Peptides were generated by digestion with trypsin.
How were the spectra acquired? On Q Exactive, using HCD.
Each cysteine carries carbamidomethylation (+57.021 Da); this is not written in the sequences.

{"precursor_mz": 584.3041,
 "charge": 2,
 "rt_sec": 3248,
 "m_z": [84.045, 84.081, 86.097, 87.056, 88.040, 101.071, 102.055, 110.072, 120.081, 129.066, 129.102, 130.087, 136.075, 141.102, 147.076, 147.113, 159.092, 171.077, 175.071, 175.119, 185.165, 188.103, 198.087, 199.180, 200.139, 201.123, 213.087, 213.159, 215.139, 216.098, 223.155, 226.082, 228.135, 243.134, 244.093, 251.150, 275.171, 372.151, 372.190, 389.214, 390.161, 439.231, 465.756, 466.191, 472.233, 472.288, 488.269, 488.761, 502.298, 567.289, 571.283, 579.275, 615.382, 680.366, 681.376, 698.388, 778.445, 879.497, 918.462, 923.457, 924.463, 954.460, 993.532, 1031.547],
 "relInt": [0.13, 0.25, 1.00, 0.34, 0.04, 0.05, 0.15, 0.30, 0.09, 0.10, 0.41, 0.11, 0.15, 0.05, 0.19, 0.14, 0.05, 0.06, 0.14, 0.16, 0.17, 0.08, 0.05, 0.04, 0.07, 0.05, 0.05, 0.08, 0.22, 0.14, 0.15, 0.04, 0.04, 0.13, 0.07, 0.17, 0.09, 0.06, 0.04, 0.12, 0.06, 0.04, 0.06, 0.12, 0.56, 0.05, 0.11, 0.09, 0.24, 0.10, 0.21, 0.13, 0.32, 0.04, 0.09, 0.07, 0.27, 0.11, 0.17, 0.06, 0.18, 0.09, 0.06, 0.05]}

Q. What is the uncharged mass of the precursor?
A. 1166.594 Da, where the mass equals 2 times (m/z − 1.00728).

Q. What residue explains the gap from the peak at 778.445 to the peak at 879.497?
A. The residue mass of threonine (T) is 101.048, which matches the gap of 101.052.

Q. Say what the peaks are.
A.
| m/z | ion |
|---|---|
| 147.11 | y1 |
| 275.17 | y3 |
| 389.21 | y4 |
| 502.30 | y5 |
| 615.38 | y6 |
| 778.45 | y7 |
| 879.50 | y8 |
| 993.53 | y9 |
| 175.07 | b2 |
| 390.16 | b4 |
| 129.10 | y1-18 |
| 130.09 | y1-17 |
| 200.14 | y2-18 |
| 201.12 | y2-17 |
| 372.19 | y4-17 |
| 488.27 | y9-18^2+ |
| 488.76 | y9-17^2+ |
| 372.15 | b4-18 |
| 147.08 | a2 |
| 466.19 | int(SNTY) |
| 84.08 | Imm-K-17 |
| 86.10 | Imm-L/I |
| 87.06 | Imm-N |
| 136.08 | Imm-Y |

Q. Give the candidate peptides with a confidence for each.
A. SSNTYILNGAK, 99%

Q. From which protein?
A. glutaryl-CoA dehydrogenase (ETF) (NEMVEDRAFT_v1g159736, A7RKC0), residues 135 to 145.

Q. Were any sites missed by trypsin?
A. Zero missed sites.

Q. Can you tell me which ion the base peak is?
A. What appears at m/z 86.097 is Imm-L/I, namely the immonium ion of leucine or isoleucine.